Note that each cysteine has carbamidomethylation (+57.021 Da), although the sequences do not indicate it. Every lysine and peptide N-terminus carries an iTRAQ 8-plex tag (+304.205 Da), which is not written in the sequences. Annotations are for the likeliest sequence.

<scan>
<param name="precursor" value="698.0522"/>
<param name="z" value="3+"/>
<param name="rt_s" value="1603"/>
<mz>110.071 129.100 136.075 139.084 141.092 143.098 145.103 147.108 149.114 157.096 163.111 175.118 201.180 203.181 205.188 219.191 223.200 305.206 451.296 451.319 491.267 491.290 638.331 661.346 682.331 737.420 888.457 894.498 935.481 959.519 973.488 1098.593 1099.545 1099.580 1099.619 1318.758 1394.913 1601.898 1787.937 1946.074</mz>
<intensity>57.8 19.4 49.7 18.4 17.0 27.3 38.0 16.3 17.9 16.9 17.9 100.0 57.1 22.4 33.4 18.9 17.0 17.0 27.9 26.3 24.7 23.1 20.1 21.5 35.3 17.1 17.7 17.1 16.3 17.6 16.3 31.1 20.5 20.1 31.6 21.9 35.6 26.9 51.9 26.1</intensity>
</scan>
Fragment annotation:
y1 175.118
y10 1098.593
y14 1601.898
b9 1318.758
y8 888.457
b15 2+ 959.519
b4 737.420
Leading candidate: GEFVTRPLNITQAADR, highly likely
Elemental formula: C84[13C]7H150N27[15N]O28
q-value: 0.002
Protein's organism: Felis catus
Order not fixed by the main ion series: G1-E2, F3-V4, T5-R6, P7-L8, I10-D15

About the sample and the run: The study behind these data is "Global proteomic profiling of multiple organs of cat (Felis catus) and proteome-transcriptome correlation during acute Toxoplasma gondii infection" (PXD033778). Sample origin: Felis catus. Conditions of this sample: time: 7 days post-infection. The digestion used trypsin. Instrument = TripleTOF 5600.